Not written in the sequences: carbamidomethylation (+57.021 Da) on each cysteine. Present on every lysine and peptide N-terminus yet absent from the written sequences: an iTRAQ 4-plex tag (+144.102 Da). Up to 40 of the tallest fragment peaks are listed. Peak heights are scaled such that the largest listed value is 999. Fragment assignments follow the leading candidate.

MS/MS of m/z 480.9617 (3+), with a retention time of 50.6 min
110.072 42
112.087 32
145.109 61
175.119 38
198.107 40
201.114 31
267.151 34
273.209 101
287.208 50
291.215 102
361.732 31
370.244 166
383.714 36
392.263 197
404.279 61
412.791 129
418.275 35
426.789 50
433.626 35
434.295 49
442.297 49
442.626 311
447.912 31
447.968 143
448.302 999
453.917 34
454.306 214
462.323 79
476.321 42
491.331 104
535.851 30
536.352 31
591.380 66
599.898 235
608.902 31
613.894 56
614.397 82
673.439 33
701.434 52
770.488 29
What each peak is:
- y1, 291.215
- y2, 392.263
- y3, 491.331
- b2++, 287.208
- y5-H3PO4, 673.439
- y6-H3PO4, 770.488
- b4-H3PO4++, 370.244
- b5-H3PO4++, 426.789
- b6-H3PO4++, 476.321
- precursor-H3PO4+++, 448.302
- Imm-R-NH3, 112.087
- intact tag, 145.109
Suggested sequence: RKPS(ph)IVTK
Probability: 0.99
Modified residues: phosphorylation on S4 | Share of listed intensity explained: 47% | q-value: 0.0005

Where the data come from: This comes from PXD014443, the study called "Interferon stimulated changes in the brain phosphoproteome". This sample is of Mus musculus origin. The peptides result from digestion with trypsin. Instrument for these spectra: Q Exactive.